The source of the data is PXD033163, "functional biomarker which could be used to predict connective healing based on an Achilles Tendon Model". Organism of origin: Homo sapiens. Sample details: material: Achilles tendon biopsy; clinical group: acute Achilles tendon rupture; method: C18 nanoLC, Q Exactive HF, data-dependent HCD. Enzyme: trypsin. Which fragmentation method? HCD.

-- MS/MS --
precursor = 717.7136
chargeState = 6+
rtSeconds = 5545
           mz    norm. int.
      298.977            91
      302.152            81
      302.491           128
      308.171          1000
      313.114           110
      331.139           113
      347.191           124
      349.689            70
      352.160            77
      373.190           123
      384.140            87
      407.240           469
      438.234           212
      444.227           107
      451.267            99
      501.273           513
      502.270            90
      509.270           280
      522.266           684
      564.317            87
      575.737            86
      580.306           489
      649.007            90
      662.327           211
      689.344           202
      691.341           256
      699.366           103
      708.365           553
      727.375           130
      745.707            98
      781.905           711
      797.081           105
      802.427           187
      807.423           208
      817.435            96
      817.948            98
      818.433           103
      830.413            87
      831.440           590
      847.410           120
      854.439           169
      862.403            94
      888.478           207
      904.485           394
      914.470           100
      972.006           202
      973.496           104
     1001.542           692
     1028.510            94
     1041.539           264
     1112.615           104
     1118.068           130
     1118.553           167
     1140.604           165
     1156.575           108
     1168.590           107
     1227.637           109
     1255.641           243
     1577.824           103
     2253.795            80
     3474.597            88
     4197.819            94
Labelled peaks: 438.234 [y3], 509.270 [y4], 580.306 [y5], 708.365 [y6], 904.485 [y8], 1001.542 [y9], 501.273 [y9²⁺], 308.171 [b2], 407.240 [b3], 522.266 [b4], 862.403 [b7], 781.905 [b13²⁺], 831.440 [b14²⁺], 691.341 [y6-NH3], 1255.641 [y22-NH3²⁺], 352.160 [internal HVD], 373.190 [internal LVC(cam)], 444.227 [internal C(cam)VLA], 564.317 [internal PPVQAA]
First choice: (cam)-LHVDPENFRLLGNVLVC(cam)VLAHHFGKEFTPPVQAAYQK (35%)
Measured neutral mass: 4300.238 Da